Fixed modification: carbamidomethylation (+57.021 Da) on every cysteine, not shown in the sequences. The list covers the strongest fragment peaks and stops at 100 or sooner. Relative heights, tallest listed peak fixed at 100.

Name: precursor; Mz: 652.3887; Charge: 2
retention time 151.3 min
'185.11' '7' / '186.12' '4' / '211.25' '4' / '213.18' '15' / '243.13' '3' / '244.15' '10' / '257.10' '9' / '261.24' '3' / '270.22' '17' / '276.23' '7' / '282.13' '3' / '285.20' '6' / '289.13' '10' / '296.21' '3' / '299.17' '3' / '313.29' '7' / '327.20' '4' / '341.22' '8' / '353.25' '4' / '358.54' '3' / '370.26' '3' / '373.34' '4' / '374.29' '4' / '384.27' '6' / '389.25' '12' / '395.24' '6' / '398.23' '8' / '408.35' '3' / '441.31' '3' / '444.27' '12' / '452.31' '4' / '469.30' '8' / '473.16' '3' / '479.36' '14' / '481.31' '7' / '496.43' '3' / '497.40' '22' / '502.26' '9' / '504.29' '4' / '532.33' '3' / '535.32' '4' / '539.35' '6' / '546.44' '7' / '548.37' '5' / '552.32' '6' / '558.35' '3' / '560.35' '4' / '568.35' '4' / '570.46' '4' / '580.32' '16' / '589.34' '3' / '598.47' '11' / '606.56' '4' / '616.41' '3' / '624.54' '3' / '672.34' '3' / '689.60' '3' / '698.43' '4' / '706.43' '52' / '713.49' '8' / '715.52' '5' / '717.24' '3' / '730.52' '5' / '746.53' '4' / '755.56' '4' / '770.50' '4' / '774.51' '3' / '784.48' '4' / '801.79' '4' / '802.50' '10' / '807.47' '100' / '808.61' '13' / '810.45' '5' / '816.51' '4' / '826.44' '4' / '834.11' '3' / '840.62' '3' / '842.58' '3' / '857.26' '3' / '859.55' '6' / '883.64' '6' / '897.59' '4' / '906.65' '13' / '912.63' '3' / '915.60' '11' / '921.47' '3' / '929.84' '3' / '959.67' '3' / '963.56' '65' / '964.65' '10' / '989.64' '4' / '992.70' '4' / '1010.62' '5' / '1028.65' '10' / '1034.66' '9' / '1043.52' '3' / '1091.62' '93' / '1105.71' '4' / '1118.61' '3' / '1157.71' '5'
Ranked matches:
1. VLGAGVTGFLIEK (0.99)
PTMs: none
Molecular formula: C61H102N14O17
Calculated mass: 1302.7547 Da
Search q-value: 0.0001
Precursor neutral mass: 1302.763 Da
Ion assignments:
m/z 185.11: a2
m/z 213.18: b2
m/z 270.22: b3
m/z 276.23: y2
m/z 313.29: a4
m/z 341.22: b4
m/z 370.26: a5
m/z 389.25: y3
m/z 398.23: b5
m/z 469.30: a6
m/z 479.36: b6-18
m/z 497.40: b6
m/z 502.26: y4
m/z 580.32: b7-18
m/z 598.47: b7
m/z 706.43: y6
m/z 774.51: a9
m/z 784.48: b9-18
m/z 802.50: b9
m/z 807.47: y7
m/z 808.61: y7 isotope
m/z 897.59: b10-18
m/z 906.65: y8
m/z 915.60: b10
m/z 963.56: y9
m/z 964.65: y9 isotope
m/z 1010.62: b11-18
m/z 1028.65: b11
m/z 1034.66: y10
m/z 1091.62: y11
m/z 1157.71: b12

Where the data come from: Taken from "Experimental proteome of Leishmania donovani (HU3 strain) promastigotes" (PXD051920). Sample source (organism): Leishmania donovani. Deep proteome profiling of Leishmania donovani HU3 promastigotes used for proteogenomic re-annotation of the genome, including new protein-coding genes, N-terminal extensions and post-translational modifications. A single cultured sample was digested by different procedures (S-Trap or in-gel, trypsin or chymotrypsin) and analysed by LC-MS/MS; there are no experimental groups. Experimental condition: strain: HU3; material: promastigote cells; time: mid-logarithmic growth phase; medium: RPMI with 10% fetal bovine serum and hemin. The sample was digested using trypsin. The measurements were made on LTQ Orbitrap Velos. Fragments were measured at unit resolution, so match them within 0.5 m/z.